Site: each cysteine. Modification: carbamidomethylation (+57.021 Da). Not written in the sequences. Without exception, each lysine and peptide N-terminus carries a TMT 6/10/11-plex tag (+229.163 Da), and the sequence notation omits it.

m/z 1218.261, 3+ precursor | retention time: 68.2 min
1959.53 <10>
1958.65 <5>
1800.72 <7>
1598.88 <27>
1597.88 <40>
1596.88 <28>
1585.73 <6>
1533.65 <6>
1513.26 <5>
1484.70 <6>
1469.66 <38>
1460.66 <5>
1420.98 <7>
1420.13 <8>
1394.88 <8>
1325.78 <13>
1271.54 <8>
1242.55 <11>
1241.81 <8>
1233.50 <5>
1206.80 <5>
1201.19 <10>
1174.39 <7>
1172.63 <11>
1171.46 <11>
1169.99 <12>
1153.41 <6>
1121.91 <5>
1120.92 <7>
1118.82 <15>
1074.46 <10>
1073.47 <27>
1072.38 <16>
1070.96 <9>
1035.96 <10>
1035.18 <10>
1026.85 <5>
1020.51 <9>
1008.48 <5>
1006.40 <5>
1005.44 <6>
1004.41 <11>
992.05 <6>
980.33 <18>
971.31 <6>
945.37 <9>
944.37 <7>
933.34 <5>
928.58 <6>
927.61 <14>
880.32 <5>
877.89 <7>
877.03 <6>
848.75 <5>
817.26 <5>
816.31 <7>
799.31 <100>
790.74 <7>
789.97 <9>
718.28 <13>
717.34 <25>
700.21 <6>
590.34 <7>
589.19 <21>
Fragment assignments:
y5 589.19
y7 816.31
y8 944.37
y9 1072.38
y14 1596.88
y16^2 877.03
y17^2 927.61
y19^2 1035.18
y20^2 1070.96
y21^2 1120.92
b7 933.34
b8 1004.41
y29-H3PO4^2 1469.66
b9-H3PO4 1073.47
b19-H3PO4^2 980.33
b21-H2O^2 1118.82
b24-H3PO4^2 1242.55
y6 or b5 717.34
y7-NH3 or y14^2 799.31
b9 or y10 1171.46
b27-H3PO4^2 or y28-H3PO4^2 1420.13
y5 isotope 590.34
b8 isotope 1005.44
b9-H3PO4 isotope 1074.46
Possible sequences:
- ASETVSEAS(ph)PGSTASQTGVPTQVVQQVQGTQQR 70%
- ASETVSEASPGS(ph)TASQTGVPTQVVQQVQGTQQR 15%
Positional isomers that this scan does not fully resolve.

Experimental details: Species sampled: Homo sapiens. Experimental condition: strain: HEK293T; material: cells; extract: phosphopeptide enrichment (Fe-NTA); fraction: 5. Digestion was done with trypsin. Instrument and fragmentation method: Orbitrap Fusion Lumos, CID. Fragments were measured at unit resolution, so match them within 0.5 m/z.